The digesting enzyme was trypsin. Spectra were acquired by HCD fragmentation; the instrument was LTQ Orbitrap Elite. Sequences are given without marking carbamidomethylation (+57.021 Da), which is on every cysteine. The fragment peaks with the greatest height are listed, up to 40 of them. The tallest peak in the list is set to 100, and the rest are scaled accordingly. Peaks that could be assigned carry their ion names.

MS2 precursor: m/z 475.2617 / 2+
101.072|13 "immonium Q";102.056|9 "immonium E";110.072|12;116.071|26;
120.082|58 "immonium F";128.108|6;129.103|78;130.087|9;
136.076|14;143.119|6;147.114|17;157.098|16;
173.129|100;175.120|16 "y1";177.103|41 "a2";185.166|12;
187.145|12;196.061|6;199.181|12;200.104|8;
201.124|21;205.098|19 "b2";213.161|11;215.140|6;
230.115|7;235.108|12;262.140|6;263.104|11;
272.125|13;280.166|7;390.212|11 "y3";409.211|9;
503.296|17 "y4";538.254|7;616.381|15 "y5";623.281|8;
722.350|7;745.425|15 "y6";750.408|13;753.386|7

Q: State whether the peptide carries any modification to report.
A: Nope.

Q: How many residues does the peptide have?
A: Residues: 8.

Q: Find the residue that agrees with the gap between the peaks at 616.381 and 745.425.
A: Subtraction gives 129.044, which matches the residue mass of glutamate (E) (129.043).

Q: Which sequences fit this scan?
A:
1) GFELIQSR - very strong

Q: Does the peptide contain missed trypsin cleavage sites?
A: Count: 0.

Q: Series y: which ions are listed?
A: y1, y3, y4, y5 and y6.